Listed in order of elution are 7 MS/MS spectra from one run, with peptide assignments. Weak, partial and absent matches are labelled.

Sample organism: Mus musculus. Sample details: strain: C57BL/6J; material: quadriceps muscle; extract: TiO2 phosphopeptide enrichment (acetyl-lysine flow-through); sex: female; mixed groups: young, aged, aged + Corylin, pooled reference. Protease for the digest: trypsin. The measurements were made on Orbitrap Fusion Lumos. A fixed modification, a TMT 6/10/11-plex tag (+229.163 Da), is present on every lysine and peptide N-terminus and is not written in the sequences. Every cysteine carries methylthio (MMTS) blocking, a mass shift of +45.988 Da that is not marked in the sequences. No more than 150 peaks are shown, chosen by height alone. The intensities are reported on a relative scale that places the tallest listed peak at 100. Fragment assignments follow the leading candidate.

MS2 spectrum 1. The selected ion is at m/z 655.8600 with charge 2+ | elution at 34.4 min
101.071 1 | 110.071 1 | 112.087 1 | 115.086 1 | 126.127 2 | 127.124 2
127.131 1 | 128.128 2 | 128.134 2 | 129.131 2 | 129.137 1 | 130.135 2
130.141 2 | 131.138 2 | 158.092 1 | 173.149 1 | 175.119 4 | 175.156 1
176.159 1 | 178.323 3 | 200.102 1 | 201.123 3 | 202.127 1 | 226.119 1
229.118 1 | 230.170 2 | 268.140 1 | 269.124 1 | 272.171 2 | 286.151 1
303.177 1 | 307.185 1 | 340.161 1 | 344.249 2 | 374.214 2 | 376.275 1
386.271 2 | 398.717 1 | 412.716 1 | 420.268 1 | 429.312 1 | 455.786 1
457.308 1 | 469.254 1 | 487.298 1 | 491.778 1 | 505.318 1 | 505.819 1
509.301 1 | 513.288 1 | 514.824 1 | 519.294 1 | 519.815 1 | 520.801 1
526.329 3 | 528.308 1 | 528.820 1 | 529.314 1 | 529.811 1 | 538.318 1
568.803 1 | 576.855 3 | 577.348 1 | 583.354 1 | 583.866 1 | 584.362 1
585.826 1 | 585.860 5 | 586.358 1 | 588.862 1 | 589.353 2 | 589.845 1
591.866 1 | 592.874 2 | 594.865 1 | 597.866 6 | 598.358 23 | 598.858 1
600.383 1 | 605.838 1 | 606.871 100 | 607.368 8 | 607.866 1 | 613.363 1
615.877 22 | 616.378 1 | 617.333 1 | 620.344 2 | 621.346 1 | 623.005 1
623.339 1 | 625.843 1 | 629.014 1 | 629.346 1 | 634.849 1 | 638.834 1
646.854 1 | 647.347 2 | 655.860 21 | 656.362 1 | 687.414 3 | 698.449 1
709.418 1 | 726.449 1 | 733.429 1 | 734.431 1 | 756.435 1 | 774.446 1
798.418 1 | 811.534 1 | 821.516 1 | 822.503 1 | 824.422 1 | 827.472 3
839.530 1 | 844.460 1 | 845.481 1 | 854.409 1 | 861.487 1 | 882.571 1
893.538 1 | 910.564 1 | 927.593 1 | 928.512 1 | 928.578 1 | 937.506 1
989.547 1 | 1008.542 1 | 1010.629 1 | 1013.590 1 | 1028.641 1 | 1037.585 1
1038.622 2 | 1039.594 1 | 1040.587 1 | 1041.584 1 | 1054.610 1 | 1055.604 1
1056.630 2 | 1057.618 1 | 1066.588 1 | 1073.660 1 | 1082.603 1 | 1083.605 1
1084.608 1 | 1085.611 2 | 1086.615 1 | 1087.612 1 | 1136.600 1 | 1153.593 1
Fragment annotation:
175.119	y1
303.177	y2
374.214	y3
487.298	y4
600.383	y5
687.414	y6
854.409	y7
386.271	b1
457.308	b2
824.422	b5
412.716	b5 2+
937.506	b6
469.254	b6 2+
1008.542	b7
1136.600	b8
568.803	b8 2+
158.092	y1-NH3
286.151	y2-NH3
583.354	y5-NH3
756.435	y7-H3PO4
827.472	y8-H3PO4
526.329	b3-H3PO4
613.363	b4-H3PO4
307.185	b4-H3PO4 2+
726.449	b5-H3PO4
839.530	b6-H3PO4
420.268	b6-H3PO4 2+
910.564	b7-H3PO4
455.786	b7-H3PO4 2+
1038.622	b8-H3PO4
519.815	b8-H3PO4 2+
429.312	a2
606.871	precursor-H3PO4 2+
646.854	precursor-H2O 2+
647.347	precursor-NH3 2+
655.860	precursor 2+
200.102	AQ internal
201.123	SL internal
101.071	imm Q
112.087	imm R-NH3
230.170	intact tag
126.127	tag reporter
127.124	tag reporter
127.131	tag reporter
128.128	tag reporter
128.134	tag reporter
129.131	tag reporter
129.137	tag reporter
130.135	tag reporter
130.141	tag reporter
131.138	tag reporter
202.127	SL internal isotope
607.368	precursor-H3PO4 2+ isotope
607.866	precursor-H3PO4 2+ 2nd isotope
656.362	precursor 2+ isotope
ID: RAS(+79.97)SLLAQR
Posterior probability: 0.95
Precursor mass error: -1.2 ppm
Cleavages seen: 8 of 8
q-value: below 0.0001
Protein's organism: Mus musculus

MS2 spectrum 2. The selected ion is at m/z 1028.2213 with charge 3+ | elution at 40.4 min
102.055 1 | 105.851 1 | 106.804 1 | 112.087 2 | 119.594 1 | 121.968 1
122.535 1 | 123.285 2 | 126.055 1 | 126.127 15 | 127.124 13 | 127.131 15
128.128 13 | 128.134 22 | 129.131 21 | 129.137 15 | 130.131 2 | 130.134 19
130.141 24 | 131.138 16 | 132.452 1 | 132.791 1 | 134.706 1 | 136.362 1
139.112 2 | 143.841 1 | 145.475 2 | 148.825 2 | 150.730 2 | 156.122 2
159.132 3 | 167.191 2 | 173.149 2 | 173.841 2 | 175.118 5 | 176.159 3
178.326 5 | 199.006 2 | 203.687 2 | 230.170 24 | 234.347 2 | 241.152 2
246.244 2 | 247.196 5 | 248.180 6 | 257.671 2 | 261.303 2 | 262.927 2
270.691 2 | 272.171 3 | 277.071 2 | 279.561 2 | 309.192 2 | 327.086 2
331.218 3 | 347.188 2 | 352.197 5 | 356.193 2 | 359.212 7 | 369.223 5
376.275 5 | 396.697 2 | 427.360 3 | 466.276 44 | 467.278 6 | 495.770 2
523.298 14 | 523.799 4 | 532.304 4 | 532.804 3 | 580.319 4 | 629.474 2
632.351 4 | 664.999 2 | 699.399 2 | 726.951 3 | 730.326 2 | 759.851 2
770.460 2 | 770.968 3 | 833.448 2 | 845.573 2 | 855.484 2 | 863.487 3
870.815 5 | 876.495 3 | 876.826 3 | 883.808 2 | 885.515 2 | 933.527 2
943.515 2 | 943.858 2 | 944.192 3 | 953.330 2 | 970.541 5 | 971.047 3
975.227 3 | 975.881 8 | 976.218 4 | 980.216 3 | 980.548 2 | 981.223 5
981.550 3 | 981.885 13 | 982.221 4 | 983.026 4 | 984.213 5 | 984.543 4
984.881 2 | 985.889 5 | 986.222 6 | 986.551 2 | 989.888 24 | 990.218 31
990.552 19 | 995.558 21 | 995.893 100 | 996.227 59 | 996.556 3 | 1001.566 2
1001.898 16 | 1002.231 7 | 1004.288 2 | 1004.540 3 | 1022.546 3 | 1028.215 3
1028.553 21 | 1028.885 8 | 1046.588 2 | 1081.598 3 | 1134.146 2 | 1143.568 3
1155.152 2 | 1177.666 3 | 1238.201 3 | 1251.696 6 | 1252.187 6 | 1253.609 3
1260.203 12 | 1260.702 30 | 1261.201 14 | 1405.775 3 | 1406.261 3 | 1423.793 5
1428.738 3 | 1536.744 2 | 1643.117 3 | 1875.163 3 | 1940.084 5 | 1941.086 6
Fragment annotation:
175.118	y1
272.171	y2
369.223	y3
466.276	y4
730.326	y6
1143.568	y10
359.212	b1
699.399	b4
726.951	b9 2+
770.460	b10 2+
1940.084	b14
970.541	b14 2+
352.197	y3-NH3
632.351	y6-H3PO4
523.298	y10-H3PO4 2+
1046.588	b16-H2O 2+
1260.203	b20-H3PO4 2+
1405.775	b23-H3PO4 2+
331.218	a1
995.558	precursor-H3PO4 3+
1022.546	precursor-NH3 3+
1028.215	precursor 3+
102.055	imm E
112.087	imm R-NH3
230.170	intact tag
126.127	tag reporter
127.124	tag reporter
127.131	tag reporter
128.128	tag reporter
128.134	tag reporter
129.131	tag reporter
129.137	tag reporter
130.131	tag reporter
130.134	tag reporter
130.141	tag reporter
131.138	tag reporter
467.278	y4 isotope
523.799	y10-H3PO4 2+ isotope
770.968	b10 2+ isotope
971.047	b14 2+ isotope
1260.702	b20-H3PO4 2+ isotope
1261.201	b20-H3PO4 2+ 2nd isotope
1941.086	b14 isotope
ID: EPSRKPLSVSPSTDGLRSPS(+79.97)PPPR
Posterior probability: 0.85
Precursor mass error: +1.4 ppm
Cleavages seen: 10 of 23
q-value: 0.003

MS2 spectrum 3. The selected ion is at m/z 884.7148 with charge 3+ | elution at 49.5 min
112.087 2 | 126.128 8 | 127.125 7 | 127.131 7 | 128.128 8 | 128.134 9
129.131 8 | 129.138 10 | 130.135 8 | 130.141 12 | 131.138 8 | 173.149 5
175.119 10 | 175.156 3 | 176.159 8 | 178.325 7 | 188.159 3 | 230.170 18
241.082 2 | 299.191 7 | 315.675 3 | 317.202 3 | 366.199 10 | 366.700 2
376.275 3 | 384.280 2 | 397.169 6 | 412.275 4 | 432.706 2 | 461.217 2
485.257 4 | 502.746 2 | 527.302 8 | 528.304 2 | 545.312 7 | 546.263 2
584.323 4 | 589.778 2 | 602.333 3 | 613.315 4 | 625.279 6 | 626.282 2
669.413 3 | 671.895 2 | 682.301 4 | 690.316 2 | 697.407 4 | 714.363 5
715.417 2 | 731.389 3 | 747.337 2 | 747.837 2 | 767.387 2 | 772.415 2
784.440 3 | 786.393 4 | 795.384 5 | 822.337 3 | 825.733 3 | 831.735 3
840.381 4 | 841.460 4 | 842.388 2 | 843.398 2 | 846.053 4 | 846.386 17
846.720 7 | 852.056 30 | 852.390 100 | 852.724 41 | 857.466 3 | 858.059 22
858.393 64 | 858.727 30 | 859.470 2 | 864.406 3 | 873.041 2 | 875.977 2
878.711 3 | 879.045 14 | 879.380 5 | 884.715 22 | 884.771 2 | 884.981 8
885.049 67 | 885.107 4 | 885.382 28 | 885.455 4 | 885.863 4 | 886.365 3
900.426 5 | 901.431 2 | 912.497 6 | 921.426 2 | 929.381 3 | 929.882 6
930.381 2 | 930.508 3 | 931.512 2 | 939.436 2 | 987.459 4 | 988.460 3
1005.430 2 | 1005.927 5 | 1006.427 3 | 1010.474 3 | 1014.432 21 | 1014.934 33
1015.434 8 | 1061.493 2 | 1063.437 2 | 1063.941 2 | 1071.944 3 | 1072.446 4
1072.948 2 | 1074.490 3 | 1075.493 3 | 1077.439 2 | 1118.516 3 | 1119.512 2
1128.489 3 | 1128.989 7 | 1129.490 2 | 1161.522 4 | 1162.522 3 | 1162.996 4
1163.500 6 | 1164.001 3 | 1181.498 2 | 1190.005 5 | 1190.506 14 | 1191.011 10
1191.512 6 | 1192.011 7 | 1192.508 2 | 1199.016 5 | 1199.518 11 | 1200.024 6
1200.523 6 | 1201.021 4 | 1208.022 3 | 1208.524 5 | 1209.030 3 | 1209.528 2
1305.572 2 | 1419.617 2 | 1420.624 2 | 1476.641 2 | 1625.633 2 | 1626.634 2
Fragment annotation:
175.119	y1
315.675	y7 2+
731.389	y8
366.199	y8 2+
502.746	y11 2+
546.263	y12 2+
589.778	y13 2+
690.316	y16 2+
747.337	y18 2+
929.381	y22 2+
1014.432	y24 2+
1071.944	y25 2+
1128.489	y26 2+
397.169	b1
625.279	b3
682.301	b4
795.384	b5
939.436	b7
1010.474	b8
485.257	y5-NH3
613.315	y7-NH3
714.363	y8-NH3
900.426	y10-NH3
987.459	y11-NH3
1074.490	y12-NH3
1161.522	y13-NH3
1305.572	y15-NH3
1419.617	y17-NH3
1476.641	y18-NH3
1625.633	y19-NH3
1005.430	y24-H2O 2+
1005.927	y24-NH3 2+
1063.437	y25-NH3 2+
412.275	b2-H3PO4
527.302	b3-H3PO4
584.323	b4-H3PO4
697.407	b5-H3PO4
784.440	b6-H3PO4
864.406	b6-H2O
841.460	b7-H3PO4
921.426	b7-H2O
912.497	b8-H3PO4
1061.493	b9-H3PO4
1118.516	b10-H3PO4
767.387	a5
852.056	precursor-H3PO4 3+
878.711	precursor-H2O 3+
879.045	precursor-NH3 3+
884.715	precursor 3+
112.087	imm R-NH3
230.170	intact tag
126.128	tag reporter
127.125	tag reporter
127.131	tag reporter
128.128	tag reporter
128.134	tag reporter
129.131	tag reporter
129.138	tag reporter
130.135	tag reporter
130.141	tag reporter
131.138	tag reporter
366.700	y8 2+ isotope
528.304	b3-H3PO4 isotope
626.282	b3 isotope
747.837	y18 2+ isotope
879.380	precursor-NH3 3+ isotope
885.049	precursor 3+ isotope
885.382	precursor 3+ 2nd isotope
901.431	y10-NH3 isotope
929.882	y22 2+ isotope
930.381	y22 2+ 2nd isotope
988.460	y11-NH3 isotope
1006.427	y24-NH3 2+ isotope
1014.934	y24 2+ isotope
1015.434	y24 2+ 2nd isotope
1063.941	y25-NH3 2+ isotope
1072.446	y25 2+ isotope
1072.948	y25 2+ 2nd isotope
1075.493	y12-NH3 isotope
1119.512	b10-H3PO4 isotope
1128.989	y26 2+ isotope
1129.490	y26 2+ 2nd isotope
1162.522	y13-NH3 isotope
1420.624	y17-NH3 isotope
1626.634	y19-NH3 isotope
ID: S(+79.97)LDGLSGACGGGGSSSSGETGAGGGRR
Posterior probability: 0.99
Precursor mass error: -1.6 ppm
Cleavages seen: 15 of 26
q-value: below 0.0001
Protein's organism: Mus musculus

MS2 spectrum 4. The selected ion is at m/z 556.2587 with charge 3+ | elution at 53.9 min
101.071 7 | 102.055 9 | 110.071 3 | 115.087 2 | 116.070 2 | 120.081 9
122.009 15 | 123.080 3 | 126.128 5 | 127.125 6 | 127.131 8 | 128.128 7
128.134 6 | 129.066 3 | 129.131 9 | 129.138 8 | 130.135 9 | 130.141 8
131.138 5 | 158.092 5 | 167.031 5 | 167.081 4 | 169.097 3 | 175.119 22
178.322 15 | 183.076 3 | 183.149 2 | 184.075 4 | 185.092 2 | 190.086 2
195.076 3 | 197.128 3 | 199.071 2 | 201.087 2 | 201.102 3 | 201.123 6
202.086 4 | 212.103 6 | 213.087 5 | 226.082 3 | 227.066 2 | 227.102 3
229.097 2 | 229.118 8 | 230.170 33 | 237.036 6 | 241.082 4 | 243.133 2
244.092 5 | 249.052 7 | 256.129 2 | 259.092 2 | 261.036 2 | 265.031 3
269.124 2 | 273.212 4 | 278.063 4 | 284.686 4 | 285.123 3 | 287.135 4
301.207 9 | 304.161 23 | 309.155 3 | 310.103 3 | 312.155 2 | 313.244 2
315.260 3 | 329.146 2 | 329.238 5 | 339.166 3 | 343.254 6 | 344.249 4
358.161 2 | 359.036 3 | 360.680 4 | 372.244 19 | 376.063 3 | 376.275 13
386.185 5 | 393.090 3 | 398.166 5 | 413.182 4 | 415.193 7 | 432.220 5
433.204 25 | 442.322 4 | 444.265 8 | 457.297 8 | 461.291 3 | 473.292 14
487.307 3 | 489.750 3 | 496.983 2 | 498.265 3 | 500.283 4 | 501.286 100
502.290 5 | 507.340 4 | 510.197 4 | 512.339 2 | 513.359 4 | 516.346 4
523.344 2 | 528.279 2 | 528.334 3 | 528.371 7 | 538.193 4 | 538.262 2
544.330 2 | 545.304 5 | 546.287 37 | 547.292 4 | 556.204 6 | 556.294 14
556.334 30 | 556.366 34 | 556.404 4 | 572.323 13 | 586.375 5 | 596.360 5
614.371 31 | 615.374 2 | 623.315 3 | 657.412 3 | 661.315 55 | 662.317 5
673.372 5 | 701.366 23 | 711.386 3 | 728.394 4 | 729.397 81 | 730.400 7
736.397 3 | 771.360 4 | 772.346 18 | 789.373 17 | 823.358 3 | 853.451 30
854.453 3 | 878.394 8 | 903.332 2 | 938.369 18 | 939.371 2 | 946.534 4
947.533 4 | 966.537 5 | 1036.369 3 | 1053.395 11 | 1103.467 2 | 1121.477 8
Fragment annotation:
175.119	y1
304.161	y2
433.204	y3
546.287	y4
661.315	y5
789.373	y6
938.369	y7
1053.395	y8
301.207	b1
372.244	b2
501.286	b3
614.371	b4
729.397	b5
878.394	b6
1121.477	b8
158.092	y1-NH3
287.135	y2-NH3
415.193	y3-H2O
528.279	y4-H2O
771.360	y6-H2O
772.346	y6-NH3
386.185	y6-H2O 2+
1036.369	y8-NH3
596.360	b4-H2O
711.386	b5-H2O
1103.467	b8-H2O
273.212	a1
344.249	a2
473.292	a3
586.375	a4
183.076	AE-H2O internal
201.087	AE internal
201.123	ID-CO internal
229.118	ID internal
237.036	DC-CO internal
241.082	EE-H2O internal
243.133	EI internal
244.092	QD internal
259.092	EE internal
265.031	DC internal
278.063	CQ internal
358.161	EID internal
393.090	DCQ internal
101.071	imm Q
102.055	imm E
230.170	intact tag
126.128	tag reporter
127.125	tag reporter
127.131	tag reporter
128.128	tag reporter
128.134	tag reporter
129.131	tag reporter
129.138	tag reporter
130.135	tag reporter
130.141	tag reporter
131.138	tag reporter
502.290	b3 isotope
547.292	y4 isotope
615.374	b4 isotope
662.317	y5 isotope
730.400	b5 isotope
939.371	y7 isotope
ID: AAEIDCQDIEER
Posterior probability: 0.99
Precursor mass error: +0.1 ppm
Cleavages seen: 11 of 11
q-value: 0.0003
Protein's organism: Mus musculus

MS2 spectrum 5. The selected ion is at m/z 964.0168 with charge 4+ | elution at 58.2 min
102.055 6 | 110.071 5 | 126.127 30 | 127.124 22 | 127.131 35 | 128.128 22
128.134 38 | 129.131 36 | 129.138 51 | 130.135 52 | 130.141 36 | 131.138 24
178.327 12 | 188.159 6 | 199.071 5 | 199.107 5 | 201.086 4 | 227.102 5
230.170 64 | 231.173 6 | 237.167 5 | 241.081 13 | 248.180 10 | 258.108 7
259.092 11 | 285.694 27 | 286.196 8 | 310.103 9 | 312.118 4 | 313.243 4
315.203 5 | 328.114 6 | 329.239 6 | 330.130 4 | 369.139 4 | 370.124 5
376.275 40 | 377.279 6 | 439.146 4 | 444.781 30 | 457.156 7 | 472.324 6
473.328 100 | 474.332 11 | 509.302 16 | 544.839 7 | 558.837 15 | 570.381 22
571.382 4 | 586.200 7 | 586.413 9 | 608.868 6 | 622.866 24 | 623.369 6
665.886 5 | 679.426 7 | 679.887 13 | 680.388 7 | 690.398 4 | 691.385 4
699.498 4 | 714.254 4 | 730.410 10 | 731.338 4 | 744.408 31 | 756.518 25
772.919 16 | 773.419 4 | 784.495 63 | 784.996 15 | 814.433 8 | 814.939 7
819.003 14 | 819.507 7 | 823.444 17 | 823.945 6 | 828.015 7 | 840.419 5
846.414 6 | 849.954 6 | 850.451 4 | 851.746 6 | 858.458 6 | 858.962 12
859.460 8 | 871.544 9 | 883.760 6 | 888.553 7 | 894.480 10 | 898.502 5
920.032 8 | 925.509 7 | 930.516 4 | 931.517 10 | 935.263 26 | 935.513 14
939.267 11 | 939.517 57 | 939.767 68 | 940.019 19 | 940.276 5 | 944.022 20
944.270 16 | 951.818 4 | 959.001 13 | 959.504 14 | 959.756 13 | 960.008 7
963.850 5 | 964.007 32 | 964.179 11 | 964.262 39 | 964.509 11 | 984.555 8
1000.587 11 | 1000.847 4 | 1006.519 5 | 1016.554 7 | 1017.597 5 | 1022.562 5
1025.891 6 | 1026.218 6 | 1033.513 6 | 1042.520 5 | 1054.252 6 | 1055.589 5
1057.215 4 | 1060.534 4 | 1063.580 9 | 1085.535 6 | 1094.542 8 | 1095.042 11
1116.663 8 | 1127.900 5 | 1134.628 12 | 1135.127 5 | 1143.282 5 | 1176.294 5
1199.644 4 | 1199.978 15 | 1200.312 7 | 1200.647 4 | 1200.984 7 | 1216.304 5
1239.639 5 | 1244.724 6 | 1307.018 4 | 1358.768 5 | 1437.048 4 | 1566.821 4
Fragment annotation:
376.275	y1
473.328	y2
237.167	y2 2+
586.413	y3
699.498	y4
756.518	y5
871.544	y6
1000.587	y7
679.426	y8 2+
784.495	y10 2+
925.509	y12 2+
329.239	b1
888.553	b4
444.781	b4 2+
1017.597	b5
509.302	b5 2+
1116.663	b6
558.837	b6 2+
1244.724	b7
622.866	b7 2+
1358.768	b8
679.887	b8 2+
744.408	b9 2+
772.919	b10 2+
823.444	b11 2+
858.962	b12 2+
894.480	b13 2+
959.001	b14 2+
951.818	b20 3+
819.003	y11-H3PO4 2+
920.032	y13-H3PO4 2+
984.555	y14-H3PO4 2+
1055.589	y16-H3PO4 2+
1134.628	y18-H3PO4 2+
814.433	b11-H2O 2+
849.954	b12-H2O 2+
1094.542	b17-H3PO4 2+
939.517	precursor-H3PO4 4+
959.756	precursor-NH3 4+
964.007	precursor 4+
201.086	AE internal
102.055	imm E
230.170	intact tag
126.127	tag reporter
127.124	tag reporter
127.131	tag reporter
128.128	tag reporter
128.134	tag reporter
129.131	tag reporter
129.138	tag reporter
130.135	tag reporter
130.141	tag reporter
131.138	tag reporter
231.173	intact tag isotope
377.279	y1 isotope
474.332	y2 isotope
623.369	b7 2+ isotope
680.388	b8 2+ isotope
773.419	b10 2+ isotope
784.996	y10 2+ isotope
814.939	b11-H2O 2+ isotope
819.507	y11-H3PO4 2+ isotope
823.945	b11 2+ isotope
850.451	b12-H2O 2+ isotope
859.460	b12 2+ isotope
939.767	precursor-H3PO4 4+ isotope
940.019	precursor-H3PO4 4+ 2nd isotope
940.276	precursor-H3PO4 4+ 3rd isotope
959.504	b14 2+ isotope
960.008	precursor-NH3 4+ isotope
964.262	precursor 4+ isotope
964.509	precursor 4+ 2nd isotope
1095.042	b17-H3PO4 2+ isotope
1135.127	y18-H3PO4 2+ isotope
ID: VSKDEVQNEGTAAESDS(+79.97)PLKEDGLLPK
Posterior probability: 0.90
Precursor mass error: +4.3 ppm
Cleavages seen: 22 of 26
Protein's organism: Mus musculus

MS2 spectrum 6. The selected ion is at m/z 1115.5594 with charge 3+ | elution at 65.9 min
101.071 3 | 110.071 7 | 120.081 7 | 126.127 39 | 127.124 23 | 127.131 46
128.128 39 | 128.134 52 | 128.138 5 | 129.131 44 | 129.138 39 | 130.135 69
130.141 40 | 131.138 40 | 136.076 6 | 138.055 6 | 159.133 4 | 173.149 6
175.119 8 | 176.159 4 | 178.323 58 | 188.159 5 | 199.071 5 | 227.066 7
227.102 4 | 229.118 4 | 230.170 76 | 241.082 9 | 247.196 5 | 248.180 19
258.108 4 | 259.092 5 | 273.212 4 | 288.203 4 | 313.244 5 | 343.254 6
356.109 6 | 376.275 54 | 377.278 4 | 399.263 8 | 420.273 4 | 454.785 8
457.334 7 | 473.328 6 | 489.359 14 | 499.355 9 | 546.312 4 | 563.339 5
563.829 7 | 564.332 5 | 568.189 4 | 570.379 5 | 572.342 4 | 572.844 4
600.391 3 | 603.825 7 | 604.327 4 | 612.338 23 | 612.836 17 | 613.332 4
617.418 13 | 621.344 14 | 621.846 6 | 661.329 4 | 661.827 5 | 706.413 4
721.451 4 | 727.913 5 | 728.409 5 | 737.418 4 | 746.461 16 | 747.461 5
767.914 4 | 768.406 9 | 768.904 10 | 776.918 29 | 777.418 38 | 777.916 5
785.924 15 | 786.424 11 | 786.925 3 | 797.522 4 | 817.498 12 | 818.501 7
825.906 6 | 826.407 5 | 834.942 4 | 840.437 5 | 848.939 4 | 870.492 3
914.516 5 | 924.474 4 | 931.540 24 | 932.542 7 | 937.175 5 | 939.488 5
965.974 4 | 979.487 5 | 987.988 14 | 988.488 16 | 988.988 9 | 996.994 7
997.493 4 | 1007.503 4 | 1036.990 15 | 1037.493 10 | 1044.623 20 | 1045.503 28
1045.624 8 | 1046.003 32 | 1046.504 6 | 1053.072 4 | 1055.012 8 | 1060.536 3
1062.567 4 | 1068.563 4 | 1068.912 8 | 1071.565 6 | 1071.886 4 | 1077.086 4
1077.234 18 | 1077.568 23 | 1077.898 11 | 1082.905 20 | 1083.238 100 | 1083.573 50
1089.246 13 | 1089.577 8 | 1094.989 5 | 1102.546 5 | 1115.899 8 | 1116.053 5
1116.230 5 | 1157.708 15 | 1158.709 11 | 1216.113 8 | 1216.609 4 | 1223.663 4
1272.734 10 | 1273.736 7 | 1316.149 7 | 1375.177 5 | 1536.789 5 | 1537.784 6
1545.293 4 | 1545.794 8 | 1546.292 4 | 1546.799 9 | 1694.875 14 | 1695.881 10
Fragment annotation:
376.275	y1
489.359	y2
617.418	y3
746.461	y4
817.498	y5
931.540	y6
1044.623	y7
1157.708	y8
1272.734	y9
1694.875	y13
343.254	b1
499.355	b2
420.273	b5 2+
661.329	b9 2+
825.906	b12 2+
600.391	y3-NH3
914.516	y6-NH3
454.785	b6-H3PO4 2+
1223.663	b9-H3PO4
612.338	b9-H3PO4 2+
776.918	b12-H3PO4 2+
848.939	b14-H3PO4 2+
987.988	b16-H3PO4 2+
1045.503	b17-H3PO4 2+
1082.905	precursor-H3PO4 3+
101.071	imm Q
136.076	imm Y
230.170	intact tag
126.127	tag reporter
127.124	tag reporter
127.131	tag reporter
128.128	tag reporter
128.134	tag reporter
128.138	tag reporter
129.131	tag reporter
129.138	tag reporter
130.135	tag reporter
130.141	tag reporter
131.138	tag reporter
377.278	y1 isotope
612.836	b9-H3PO4 2+ isotope
661.827	b9 2+ isotope
747.461	y4 isotope
777.418	b12-H3PO4 2+ isotope
777.916	b12-H3PO4 2+ 2nd isotope
818.501	y5 isotope
826.407	b12 2+ isotope
932.542	y6 isotope
988.488	b16-H3PO4 2+ isotope
988.988	b16-H3PO4 2+ 2nd isotope
1045.624	y7 isotope
1046.003	b17-H3PO4 2+ isotope
1046.504	b17-H3PO4 2+ 2nd isotope
1158.709	y8 isotope
1273.736	y9 isotope
1695.881	y13 isotope
ID: LRPSRS(+79.97)AEDLTDGSYDDILNAEQLK
Posterior probability: 0.70
Alternative assignments: LRPSRSAEDLTDGS(+79.97)YDDILNAEQLK 0.15; LRPS(+79.97)RSAEDLTDGSYDDILNAEQLK 0.10; LRPSRSAEDLT(+79.97)DGSYDDILNAEQLK 0.05
Positional isomers that this scan does not fully resolve.
Protein's organism: Mus musculus

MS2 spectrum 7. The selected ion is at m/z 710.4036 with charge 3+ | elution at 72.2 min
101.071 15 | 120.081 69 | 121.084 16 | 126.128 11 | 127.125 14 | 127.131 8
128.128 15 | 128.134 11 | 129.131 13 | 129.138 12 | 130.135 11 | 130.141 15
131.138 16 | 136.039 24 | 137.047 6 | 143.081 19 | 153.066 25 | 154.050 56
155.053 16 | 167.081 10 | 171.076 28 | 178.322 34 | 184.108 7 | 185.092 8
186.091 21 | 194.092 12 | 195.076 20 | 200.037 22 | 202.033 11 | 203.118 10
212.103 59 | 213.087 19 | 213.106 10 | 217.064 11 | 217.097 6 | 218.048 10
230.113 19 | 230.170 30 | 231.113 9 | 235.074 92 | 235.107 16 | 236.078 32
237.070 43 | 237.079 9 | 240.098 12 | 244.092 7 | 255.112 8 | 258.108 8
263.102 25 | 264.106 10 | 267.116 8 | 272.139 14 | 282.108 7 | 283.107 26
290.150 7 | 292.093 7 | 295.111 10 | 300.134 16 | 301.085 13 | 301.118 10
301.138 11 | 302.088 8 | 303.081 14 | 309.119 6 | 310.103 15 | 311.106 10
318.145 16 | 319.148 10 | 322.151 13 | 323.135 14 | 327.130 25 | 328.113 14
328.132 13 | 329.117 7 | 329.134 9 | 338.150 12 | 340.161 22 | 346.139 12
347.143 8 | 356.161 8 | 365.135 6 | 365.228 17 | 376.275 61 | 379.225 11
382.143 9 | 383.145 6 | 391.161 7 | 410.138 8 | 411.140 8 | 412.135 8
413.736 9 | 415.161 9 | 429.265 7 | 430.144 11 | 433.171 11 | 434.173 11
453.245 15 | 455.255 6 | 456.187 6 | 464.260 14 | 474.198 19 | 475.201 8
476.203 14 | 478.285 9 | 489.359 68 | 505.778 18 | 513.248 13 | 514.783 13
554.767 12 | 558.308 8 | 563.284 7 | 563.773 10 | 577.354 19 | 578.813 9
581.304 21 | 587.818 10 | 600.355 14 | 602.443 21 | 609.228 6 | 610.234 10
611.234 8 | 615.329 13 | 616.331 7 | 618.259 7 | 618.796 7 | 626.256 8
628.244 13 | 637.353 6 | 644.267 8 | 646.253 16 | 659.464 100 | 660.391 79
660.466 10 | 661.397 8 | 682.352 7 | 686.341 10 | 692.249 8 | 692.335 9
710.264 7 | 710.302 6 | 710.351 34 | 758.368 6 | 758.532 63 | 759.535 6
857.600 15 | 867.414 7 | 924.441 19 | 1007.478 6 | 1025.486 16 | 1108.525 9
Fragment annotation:
376.275	y1
489.359	y2
602.443	y3
659.464	y4
758.532	y5
857.600	y6
478.285	b2
577.354	b3
758.368	b4
660.391	b4-H3PO4
924.441	b6-H2O
1025.486	b7-H2O
101.071	imm Q
120.081	imm F
230.170	intact tag
126.128	tag reporter
127.125	tag reporter
127.131	tag reporter
128.128	tag reporter
128.134	tag reporter
129.131	tag reporter
129.138	tag reporter
130.135	tag reporter
130.141	tag reporter
131.138	tag reporter
121.084	imm F isotope
660.466	y4 isotope
661.397	b4-H3PO4 isotope
759.535	y5 isotope
ID: FTVT(+79.97)PSTTQVVGILK
Posterior probability: 0.99
Precursor mass error: -2.9 ppm
Cleavages seen: 9 of 14
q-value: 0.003
Protein's organism: Mus musculus